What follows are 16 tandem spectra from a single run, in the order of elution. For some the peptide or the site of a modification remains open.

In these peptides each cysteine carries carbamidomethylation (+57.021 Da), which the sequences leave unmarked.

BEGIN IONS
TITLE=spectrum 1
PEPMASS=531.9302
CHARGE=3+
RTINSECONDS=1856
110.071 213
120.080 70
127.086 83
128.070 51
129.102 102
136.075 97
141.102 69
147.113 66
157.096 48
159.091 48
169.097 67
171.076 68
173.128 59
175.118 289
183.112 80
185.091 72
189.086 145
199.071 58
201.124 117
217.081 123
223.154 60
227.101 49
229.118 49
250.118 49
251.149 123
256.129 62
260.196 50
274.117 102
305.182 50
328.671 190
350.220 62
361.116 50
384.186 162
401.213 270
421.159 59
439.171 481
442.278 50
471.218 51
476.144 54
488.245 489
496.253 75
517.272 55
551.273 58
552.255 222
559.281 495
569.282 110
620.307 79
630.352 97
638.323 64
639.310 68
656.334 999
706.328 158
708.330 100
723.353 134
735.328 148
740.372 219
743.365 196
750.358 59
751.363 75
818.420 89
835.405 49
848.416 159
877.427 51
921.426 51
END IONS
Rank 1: DWHLK(carb)QSPASPER
Reliability: 90%
Peak annotations: 110.071 = immonium H, 141.102 = int. PA-CO, 157.096 = int. SP-CO, 159.091 = immonium W, 169.097 = int. PA, 175.118 = y1, 185.091 = int. SP, 223.154 = int. HL-CO, 227.101 = int. PE, 251.149 = int. HL, 256.129 = int. SPA, 274.117 = a2, 328.671 = y6²⁺, 384.186 = y3-NH3, 401.213 = y3, 421.159 = b3-H2O, 439.171 = b3, 471.218 = y4-NH3, 488.245 = y4, 552.255 = b4, 559.281 = y5, 638.323 = y6-H2O, 639.310 = y6-NH3, 656.334 = y6, 706.328 = b5-NH3, 723.353 = b5, 743.365 = y7, 921.426 = b7-NH3

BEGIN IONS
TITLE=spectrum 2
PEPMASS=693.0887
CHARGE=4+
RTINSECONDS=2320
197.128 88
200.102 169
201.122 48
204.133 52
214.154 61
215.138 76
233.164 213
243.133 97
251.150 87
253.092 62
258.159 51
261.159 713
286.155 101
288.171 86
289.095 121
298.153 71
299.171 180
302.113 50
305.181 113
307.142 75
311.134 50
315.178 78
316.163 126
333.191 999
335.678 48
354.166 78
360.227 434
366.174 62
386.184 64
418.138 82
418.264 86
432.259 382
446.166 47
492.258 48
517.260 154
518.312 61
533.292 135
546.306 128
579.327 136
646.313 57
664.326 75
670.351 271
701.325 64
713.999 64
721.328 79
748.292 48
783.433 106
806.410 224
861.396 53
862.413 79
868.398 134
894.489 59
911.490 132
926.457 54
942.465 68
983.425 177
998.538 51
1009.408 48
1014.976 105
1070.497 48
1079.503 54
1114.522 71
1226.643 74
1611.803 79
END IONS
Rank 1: VAQLEAQCQEPCKDTVQIHDITGK as its M+1 isotope
Reliability: 90%
Peak annotations: 201.122 = y4-NH3²⁺, 204.133 = y2, 299.171 = b3, 305.181 = y3, 335.678 = y6²⁺, 366.174 = int. IHD, 386.184 = int. PCK, 418.138 = int. CQE, 418.264 = y4, 533.292 = y5, 670.351 = y6, 701.325 = int. PCKDTV, 783.433 = y7, 806.410 = y14²⁺, 862.413 = y15-NH3²⁺, 911.490 = y8, 1014.976 = y17²⁺, 1070.497 = y18-NH3²⁺, 1114.522 = y19²⁺, 1226.643 = y11, 1611.803 = y14

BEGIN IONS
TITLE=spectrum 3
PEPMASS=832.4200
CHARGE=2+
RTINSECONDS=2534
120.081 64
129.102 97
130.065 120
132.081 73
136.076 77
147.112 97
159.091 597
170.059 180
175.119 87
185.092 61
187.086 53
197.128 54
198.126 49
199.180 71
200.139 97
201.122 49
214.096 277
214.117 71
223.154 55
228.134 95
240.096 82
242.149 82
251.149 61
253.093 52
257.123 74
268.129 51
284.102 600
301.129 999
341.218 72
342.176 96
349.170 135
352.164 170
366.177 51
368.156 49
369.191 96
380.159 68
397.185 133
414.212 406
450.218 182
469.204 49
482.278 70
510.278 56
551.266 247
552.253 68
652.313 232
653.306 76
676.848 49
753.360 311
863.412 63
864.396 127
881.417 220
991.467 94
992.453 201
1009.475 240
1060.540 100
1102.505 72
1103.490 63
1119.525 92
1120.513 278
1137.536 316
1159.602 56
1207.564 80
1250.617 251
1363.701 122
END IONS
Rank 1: WNLLQQQTTTTSS(fo)K
Reliability: 45%
Alternative assignments: WNLLQQQTTTTS(fo)SK (prob. 45%)
Peak annotations (top candidate): 129.102 = y1-H2O, 147.112 = y1, 159.091 = immonium W, 200.139 = int. NL-CO, 228.134 = int. NL, 242.149 = int. LQ, 257.123 = int. QQ, 284.102 = b2-NH3, 301.129 = b2, 341.218 = int. NLL, 349.170 = y3, 397.185 = b3-NH3, 414.212 = b3, 450.218 = y4, 551.266 = y5, 652.313 = y6, 753.360 = y7, 863.412 = y8-H2O, 864.396 = y8-NH3, 881.417 = y8, 991.467 = y9-H2O, 992.453 = y9-NH3, 1009.475 = y9, 1119.525 = y10-H2O, 1120.513 = y10-NH3, 1137.536 = y10, 1250.617 = y11, 1363.701 = y12

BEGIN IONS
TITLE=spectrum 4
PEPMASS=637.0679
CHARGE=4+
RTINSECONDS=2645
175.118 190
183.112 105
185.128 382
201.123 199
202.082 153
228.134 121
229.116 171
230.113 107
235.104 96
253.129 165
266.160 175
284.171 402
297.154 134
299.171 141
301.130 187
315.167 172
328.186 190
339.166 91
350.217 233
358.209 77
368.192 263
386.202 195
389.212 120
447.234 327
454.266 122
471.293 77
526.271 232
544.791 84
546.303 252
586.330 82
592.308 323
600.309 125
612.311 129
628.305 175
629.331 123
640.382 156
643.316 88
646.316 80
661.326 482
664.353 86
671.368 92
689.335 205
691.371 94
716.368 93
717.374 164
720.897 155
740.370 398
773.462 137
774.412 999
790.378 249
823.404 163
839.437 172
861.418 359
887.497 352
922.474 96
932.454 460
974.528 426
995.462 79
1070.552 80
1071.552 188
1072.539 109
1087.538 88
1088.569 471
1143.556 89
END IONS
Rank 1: VLHFDQVTENTTGK(carb)AATYHVDR
Reliability: 90%
Peak annotations: 175.118 = y1, 350.217 = b3, 389.212 = y3, 526.271 = y4, 612.311 = b5, 689.335 = y5, 740.370 = b6, 790.378 = y6, 839.437 = b7, 861.418 = y7, 922.474 = b8-H2O, 932.454 = y8, 1143.556 = y10-NH3

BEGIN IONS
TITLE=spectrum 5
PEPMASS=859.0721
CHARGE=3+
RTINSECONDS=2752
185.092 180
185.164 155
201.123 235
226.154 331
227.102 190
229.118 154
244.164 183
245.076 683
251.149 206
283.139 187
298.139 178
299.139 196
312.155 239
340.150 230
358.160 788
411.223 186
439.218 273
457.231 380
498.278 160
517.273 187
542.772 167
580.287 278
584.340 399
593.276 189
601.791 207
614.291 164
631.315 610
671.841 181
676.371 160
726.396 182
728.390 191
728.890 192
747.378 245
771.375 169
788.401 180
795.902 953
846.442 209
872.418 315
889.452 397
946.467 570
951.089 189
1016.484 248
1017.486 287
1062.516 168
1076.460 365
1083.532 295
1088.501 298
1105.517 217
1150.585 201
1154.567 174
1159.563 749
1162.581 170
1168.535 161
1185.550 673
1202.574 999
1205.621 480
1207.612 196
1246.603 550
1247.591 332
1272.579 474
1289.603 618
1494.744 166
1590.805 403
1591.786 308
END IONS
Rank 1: EDIVLNSQNCISPSETR(cit)NQVDR
Reliability: 90%
Peak annotations: 185.092 = int. SP, 201.123 = int. IS, 229.118 = int. DI, 245.076 = b2, 340.150 = b3-H2O, 358.160 = b3, 439.218 = b4-H2O, 457.231 = b4, 517.273 = y4, 593.276 = y10-NH3²⁺, 601.791 = y10²⁺, 614.291 = y5-NH3, 631.315 = y5, 788.401 = y6, 872.418 = y7-NH3, 889.452 = y7, 1088.501 = y9-NH3, 1105.517 = y9, 1185.550 = y10-NH3, 1202.574 = y10, 1272.579 = y11-NH3, 1289.603 = y11

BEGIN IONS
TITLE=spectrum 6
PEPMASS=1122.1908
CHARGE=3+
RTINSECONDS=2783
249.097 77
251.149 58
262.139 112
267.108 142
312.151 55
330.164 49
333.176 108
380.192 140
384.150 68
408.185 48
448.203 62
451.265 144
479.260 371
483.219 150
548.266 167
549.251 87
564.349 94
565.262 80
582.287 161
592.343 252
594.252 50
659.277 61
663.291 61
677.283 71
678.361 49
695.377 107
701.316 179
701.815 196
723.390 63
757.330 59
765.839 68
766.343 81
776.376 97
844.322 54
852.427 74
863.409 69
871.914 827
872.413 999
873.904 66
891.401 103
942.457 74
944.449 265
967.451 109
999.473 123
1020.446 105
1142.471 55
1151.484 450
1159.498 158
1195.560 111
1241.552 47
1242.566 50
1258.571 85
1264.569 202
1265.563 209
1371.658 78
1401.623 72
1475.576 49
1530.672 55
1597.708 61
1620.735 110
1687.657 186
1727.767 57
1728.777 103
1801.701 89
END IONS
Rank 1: NM(ox)VNFRNVVDGQPFTNWYDNGSNQVAFGR as its M+2 isotope
Reliability: 40%
Peak annotations: 757.330 = y13²⁺, 1728.777 = y15

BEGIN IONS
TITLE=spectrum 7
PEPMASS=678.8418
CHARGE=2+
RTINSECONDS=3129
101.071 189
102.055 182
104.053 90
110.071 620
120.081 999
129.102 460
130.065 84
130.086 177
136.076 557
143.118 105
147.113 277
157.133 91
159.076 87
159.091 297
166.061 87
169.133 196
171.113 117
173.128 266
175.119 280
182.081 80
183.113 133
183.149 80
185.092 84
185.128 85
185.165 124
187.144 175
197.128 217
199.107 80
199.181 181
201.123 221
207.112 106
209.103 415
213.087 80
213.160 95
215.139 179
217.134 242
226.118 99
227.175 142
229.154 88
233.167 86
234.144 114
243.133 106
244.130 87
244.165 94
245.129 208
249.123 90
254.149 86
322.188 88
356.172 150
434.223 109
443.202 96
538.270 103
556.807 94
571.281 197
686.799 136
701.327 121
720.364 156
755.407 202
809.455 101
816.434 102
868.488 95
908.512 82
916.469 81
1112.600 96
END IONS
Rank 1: EDPFIAIHAESK
Reliability: 99%
Peak annotations: 102.055 = a1, 110.071 = immonium H, 120.081 = immonium F, 129.102 = y1-H2O, 130.086 = y1-NH3, 147.113 = y1, 234.144 = y2, 322.188 = int. AIH, 434.223 = y4, 556.807 = y10²⁺, 571.281 = y5, 755.407 = y7, 868.488 = y8, 1112.600 = y10

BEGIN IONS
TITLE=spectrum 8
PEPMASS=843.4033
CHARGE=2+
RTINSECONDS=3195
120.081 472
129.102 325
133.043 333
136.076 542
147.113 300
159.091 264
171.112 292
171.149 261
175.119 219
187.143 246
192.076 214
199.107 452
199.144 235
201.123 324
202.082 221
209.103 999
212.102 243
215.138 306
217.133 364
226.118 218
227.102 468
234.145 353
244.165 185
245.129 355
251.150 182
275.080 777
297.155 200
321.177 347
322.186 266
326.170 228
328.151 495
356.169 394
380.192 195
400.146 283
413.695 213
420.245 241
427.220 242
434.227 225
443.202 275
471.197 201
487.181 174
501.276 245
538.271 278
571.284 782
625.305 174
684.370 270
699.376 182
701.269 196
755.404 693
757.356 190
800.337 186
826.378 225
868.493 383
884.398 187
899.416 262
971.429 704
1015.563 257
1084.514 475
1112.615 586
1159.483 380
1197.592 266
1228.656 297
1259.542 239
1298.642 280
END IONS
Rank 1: GGCITLISS(fo)EGYVSSK
Reliability: 85%
Peak annotations: 129.102 = y1-H2O, 133.043 = immonium C(cam), 136.076 = immonium Y, 147.113 = y1, 234.145 = y2, 275.080 = b3, 321.177 = y3, 420.245 = y4, 471.197 = b5-H2O, 884.398 = y8, 971.429 = y9, 1084.514 = y10, 1197.592 = y11, 1298.642 = y12

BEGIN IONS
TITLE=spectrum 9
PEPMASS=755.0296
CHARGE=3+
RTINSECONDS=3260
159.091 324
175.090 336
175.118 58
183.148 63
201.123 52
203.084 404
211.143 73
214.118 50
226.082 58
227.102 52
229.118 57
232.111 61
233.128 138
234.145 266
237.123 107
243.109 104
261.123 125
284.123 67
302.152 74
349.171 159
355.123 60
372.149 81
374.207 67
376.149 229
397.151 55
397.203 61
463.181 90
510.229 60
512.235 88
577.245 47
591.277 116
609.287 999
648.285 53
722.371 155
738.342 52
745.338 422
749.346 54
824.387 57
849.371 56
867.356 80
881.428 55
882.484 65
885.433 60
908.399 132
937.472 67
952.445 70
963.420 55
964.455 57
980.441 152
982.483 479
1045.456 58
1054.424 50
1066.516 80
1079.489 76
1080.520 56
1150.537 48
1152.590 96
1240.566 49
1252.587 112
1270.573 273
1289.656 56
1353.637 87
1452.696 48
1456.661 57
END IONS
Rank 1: MAVNQEVSDHGLPYLPYDSK
Reliability: 99%
Peak annotations: 175.090 = y3²⁺, 183.148 = int. LP-CO, 201.123 = int. EV-CO, 203.084 = b2, 211.143 = int. LP, 214.118 = int. VN, 229.118 = int. EV, 233.128 = int. PY-CO, 234.145 = y2, 243.109 = int. NQ, 261.123 = int. PY, 302.152 = b3, 349.171 = y3, 372.149 = int. NQE, 374.207 = int. LPY, 376.149 = int. PYD, 463.181 = int. PYDS, 512.235 = y4, 591.277 = y5-H2O, 609.287 = y5, 722.371 = y6, 749.346 = p-NH3³⁺, 885.433 = y7, 982.483 = y8, 1066.516 = y19²⁺, 1152.590 = y10, 1289.656 = y11

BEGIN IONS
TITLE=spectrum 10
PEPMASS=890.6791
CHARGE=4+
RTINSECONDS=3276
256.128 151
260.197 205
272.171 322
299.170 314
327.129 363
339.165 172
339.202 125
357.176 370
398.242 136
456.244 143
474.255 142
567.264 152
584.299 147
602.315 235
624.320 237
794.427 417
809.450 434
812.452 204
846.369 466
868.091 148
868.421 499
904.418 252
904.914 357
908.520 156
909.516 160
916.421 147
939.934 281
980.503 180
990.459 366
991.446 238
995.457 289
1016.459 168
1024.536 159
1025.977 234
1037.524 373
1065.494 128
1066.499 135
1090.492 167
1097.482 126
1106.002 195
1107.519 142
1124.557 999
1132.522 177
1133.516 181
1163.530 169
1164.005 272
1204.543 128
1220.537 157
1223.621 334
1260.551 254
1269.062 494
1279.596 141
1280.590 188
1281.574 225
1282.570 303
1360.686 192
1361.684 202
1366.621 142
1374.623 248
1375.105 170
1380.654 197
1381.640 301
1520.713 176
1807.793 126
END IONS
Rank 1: VTSSVQPLPLPNDCATAGTECHVSGWGITNHPR as its M+1 isotope
Reliability: 99%
Peak annotations: 272.171 = y2, 327.129 = int. PND, 339.202 = int. QPL, 357.176 = b4-H2O, 456.244 = b5-H2O, 474.255 = b5, 584.299 = b6-H2O, 602.315 = b6, 624.320 = y5, 794.427 = y7, 812.452 = b8, 846.369 = y23³⁺, 904.418 = y16²⁺, 904.914 = y16²⁺ 13C, 916.421 = y25³⁺, 939.934 = y17²⁺, 980.503 = y8, 990.459 = y18²⁺, 1025.977 = y19²⁺, 1037.524 = y9, 1097.482 = y20-NH3²⁺, 1106.002 = y20²⁺, 1107.519 = y10-NH3, 1124.557 = y10, 1220.537 = y22²⁺, 1223.621 = y11, 1260.551 = y23-NH3²⁺, 1269.062 = y23²⁺, 1281.574 = b25-NH3²⁺, 1360.686 = y12, 1361.684 = y12 13C, 1374.623 = b26-NH3²⁺, 1520.713 = y13

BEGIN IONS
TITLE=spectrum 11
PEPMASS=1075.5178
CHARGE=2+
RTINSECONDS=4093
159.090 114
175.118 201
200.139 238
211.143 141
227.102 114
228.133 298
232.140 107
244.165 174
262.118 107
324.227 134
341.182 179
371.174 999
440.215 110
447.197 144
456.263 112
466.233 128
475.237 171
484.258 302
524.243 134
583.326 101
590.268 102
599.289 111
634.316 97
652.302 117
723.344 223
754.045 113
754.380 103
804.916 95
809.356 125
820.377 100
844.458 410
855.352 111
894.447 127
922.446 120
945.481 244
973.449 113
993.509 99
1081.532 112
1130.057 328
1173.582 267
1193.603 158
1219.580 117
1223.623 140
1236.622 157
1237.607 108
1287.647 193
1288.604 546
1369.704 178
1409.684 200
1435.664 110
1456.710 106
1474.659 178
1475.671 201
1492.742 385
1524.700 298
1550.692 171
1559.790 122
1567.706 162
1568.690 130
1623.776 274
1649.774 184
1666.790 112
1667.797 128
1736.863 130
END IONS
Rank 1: CPLLVDSEGWVK(carb)AQYEGR
Reliability: 90%
Peak annotations: 159.090 = immonium W, 175.118 = y1, 232.140 = y2, 324.227 = int. PLL, 371.174 = b3, 456.263 = a4, 484.258 = b4, 524.243 = y4, 583.326 = b5, 652.302 = y5, 723.344 = y6, 894.447 = y7, 993.509 = y8, 1219.580 = y10-NH3, 1236.622 = y10, 1409.684 = b12-H2O, 1435.664 = y12-NH3, 1550.692 = y13-NH3, 1567.706 = y13, 1666.790 = y14, 1667.797 = y14 13C

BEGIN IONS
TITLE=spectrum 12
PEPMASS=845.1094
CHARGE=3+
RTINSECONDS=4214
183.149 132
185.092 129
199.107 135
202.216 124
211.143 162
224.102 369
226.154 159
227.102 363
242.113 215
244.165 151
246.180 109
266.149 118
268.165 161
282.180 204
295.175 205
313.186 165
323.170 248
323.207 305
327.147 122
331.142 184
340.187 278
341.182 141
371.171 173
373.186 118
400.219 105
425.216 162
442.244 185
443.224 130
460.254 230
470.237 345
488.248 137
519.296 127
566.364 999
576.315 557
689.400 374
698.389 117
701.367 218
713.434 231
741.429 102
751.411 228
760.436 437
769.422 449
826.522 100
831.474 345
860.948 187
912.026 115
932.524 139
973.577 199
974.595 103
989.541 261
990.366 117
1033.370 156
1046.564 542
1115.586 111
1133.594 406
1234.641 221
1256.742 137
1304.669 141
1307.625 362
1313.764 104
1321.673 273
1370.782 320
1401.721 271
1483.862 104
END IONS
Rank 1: PSVFPLAPCSRSTSGGTAALGCLVK
Reliability: 90%
Peak annotations: 185.092 = b2, 246.180 = y2, 266.149 = b3-H2O, 282.180 = int. PLA, 313.186 = int. AALG, 331.142 = int. LGC, 373.186 = int. CLV, 519.296 = y4, 576.315 = y5, 689.400 = y6, 760.436 = y7, 831.474 = y8, 932.524 = y9, 989.541 = y10, 1046.564 = y11, 1115.586 = y12-H2O, 1133.594 = y12, 1234.641 = y13, 1321.673 = y14

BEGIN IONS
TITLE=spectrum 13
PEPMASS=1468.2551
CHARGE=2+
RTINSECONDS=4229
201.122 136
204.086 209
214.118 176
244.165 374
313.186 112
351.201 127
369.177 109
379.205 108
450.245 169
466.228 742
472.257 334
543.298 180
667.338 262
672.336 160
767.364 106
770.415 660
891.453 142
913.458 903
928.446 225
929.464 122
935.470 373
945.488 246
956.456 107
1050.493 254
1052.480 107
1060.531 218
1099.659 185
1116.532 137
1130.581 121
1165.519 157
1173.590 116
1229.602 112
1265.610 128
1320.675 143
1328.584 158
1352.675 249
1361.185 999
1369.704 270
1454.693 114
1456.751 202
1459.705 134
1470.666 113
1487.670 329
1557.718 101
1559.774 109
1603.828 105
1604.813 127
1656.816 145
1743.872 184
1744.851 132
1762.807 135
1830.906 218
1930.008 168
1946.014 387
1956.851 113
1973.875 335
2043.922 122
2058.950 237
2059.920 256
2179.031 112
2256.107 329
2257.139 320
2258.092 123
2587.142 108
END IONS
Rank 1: TLPPGVDPTQVSSSLSPEGTLTVEAPMPK
Reliability: 90%
Peak annotations: 244.165 = y2, 351.201 = int. PPGV, 369.177 = int. PGVD, 466.228 = int. PPGVD, 472.257 = y4, 543.298 = y5, 672.336 = y6, 1352.675 = y13-NH3, 1361.185 = y27²⁺, 1369.704 = y13, 1456.751 = y14, 1743.872 = y17, 1830.906 = y18, 1930.008 = y19, 2256.107 = y22

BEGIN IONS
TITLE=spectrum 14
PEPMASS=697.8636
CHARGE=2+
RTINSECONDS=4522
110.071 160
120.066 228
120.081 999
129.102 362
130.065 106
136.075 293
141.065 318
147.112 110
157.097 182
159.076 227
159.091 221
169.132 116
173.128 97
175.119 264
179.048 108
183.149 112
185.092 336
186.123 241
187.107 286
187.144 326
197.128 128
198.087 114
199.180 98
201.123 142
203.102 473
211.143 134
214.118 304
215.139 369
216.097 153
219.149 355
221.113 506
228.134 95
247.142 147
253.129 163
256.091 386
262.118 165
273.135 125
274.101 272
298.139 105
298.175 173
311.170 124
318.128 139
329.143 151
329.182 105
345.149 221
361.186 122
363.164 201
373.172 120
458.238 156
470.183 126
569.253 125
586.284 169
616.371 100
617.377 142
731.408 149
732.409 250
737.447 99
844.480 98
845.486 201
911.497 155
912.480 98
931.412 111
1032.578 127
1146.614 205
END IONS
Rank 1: GTDVNVFNTILTT
Reliability: 99%
Peak annotations: 120.066 = y1, 120.081 = immonium F, 141.065 = b2-H2O, 159.076 = b2, 203.102 = y2-H2O, 221.113 = y2, 256.091 = b3-H2O, 274.101 = b3, 311.170 = int. NTI-H2O, 329.143 = int. DVN, 329.182 = int. NTI, 361.186 = int. NVF, 363.164 = int. FNT, 373.172 = b4, 470.183 = b5-NH3, 569.253 = b6-NH3, 586.284 = b6, 931.412 = b9-NH3

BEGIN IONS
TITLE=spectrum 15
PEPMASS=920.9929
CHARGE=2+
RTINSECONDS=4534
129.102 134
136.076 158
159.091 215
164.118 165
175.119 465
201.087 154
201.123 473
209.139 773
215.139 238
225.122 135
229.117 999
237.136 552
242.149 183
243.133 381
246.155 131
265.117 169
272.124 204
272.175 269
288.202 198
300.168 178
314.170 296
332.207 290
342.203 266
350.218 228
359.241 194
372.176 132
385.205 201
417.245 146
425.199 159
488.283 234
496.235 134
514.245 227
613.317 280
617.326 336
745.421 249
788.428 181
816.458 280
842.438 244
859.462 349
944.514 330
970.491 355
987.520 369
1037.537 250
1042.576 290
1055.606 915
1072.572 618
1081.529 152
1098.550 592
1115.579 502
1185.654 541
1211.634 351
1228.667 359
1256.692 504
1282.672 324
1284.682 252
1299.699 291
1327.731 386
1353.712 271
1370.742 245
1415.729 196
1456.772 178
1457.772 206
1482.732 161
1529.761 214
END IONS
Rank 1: VELEAALQQAK(carb)EELAR
Reliability: 85%
Peak annotations: 175.119 = y1, 201.087 = int. EA, 201.123 = a2, 215.139 = int. EL-CO, 225.122 = int. EL-H2O, 229.117 = b2, 242.149 = int. LQ, 243.133 = int. EL, 246.155 = y2, 272.124 = int. EAA, 314.170 = int. LEA, 342.203 = b3, 359.241 = y3, 372.176 = int. ELE, 385.205 = int. LEAA, 488.283 = y4, 613.317 = b6, 617.326 = y5, 788.428 = y6, 842.438 = y7-NH3, 859.462 = y7, 970.491 = y8-NH3, 987.520 = y8, 1098.550 = y9-NH3, 1115.579 = y9, 1211.634 = y10-NH3, 1228.667 = y10, 1282.672 = y11-NH3, 1299.699 = y11, 1353.712 = b12, 1370.742 = y12, 1482.732 = b13

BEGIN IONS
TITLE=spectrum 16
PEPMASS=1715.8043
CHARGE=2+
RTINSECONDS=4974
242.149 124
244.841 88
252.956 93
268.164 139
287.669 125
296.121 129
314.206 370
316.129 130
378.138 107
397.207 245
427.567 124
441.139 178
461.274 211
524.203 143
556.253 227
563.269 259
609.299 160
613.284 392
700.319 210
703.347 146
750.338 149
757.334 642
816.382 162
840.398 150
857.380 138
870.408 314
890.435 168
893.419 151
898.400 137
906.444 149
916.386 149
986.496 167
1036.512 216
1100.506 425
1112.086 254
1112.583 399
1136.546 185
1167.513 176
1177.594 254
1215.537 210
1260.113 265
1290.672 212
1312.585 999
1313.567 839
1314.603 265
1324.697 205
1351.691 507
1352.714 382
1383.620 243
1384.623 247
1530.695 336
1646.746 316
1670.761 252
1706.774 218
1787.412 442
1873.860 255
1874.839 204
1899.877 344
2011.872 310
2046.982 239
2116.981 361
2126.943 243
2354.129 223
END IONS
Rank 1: SLLFMQWGQIVDHDLDFAPDTELGSSEYSK as its M+2 isotope
Reliability: 65%
Alternative assignments: SLLFMQWGQ(deam)IVDHDLDFAPDTELGSSEYSK as its M+1 isotope (prob. 20%)
Peak annotations (top candidate): 314.206 = b3, 397.207 = y3, 461.274 = b4, 613.284 = y5, 700.319 = y6, 703.347 = b6-NH3, 757.334 = y7, 870.408 = y8, 906.444 = b7, 1100.506 = y10, 1215.537 = y11, 1312.585 = y12, 1383.620 = y13, 1384.623 = y13 13C, 1530.695 = y14, 1873.860 = y17, 2116.981 = b18

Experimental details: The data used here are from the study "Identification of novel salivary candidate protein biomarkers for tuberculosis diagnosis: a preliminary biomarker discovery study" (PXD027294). Biological source: Homo sapiens. Sample details: material: saliva. The digestion used trypsin. Spectra were acquired by HCD fragmentation; the instrument was Q Exactive.